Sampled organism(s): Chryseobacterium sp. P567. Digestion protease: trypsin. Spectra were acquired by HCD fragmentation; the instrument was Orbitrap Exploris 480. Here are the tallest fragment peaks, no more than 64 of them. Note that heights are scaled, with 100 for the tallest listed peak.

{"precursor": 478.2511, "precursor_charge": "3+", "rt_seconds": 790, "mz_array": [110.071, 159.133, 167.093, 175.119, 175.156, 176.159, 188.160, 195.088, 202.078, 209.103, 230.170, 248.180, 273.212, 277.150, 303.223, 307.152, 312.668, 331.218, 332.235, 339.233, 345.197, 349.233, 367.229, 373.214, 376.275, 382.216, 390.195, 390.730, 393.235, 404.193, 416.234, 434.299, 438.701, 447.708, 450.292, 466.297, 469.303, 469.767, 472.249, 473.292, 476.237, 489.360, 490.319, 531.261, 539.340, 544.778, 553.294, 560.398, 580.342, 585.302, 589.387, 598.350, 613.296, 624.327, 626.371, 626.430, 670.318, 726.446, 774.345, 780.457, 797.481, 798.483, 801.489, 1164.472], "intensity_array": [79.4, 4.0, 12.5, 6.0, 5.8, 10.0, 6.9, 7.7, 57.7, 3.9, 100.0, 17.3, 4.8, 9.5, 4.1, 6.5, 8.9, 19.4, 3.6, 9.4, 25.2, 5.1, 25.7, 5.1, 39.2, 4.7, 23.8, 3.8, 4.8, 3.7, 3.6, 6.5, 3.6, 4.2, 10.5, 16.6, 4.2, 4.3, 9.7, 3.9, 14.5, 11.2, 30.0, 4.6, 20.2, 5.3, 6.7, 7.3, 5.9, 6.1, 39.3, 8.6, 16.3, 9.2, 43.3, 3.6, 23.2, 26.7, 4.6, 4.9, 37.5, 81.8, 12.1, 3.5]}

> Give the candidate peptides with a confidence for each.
{"[+229.1629]-N[+0.9840]MHGHSYK[+229.1629]": 0.99}

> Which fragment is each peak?
230.170 → tag ion
110.071 → H immonium
626.371 → y3
376.275 → y1
345.197 → b1
670.318 → b4
539.340 → y2
613.296 → b3
476.237 → b2
472.249 → p-H2O+++
307.152 → b3++
585.302 → a3
544.778 → y7++
373.214 → y4-H2O++
382.216 → y4++
447.708 → b6++
404.193 → b5++
438.701 → b6-H2O++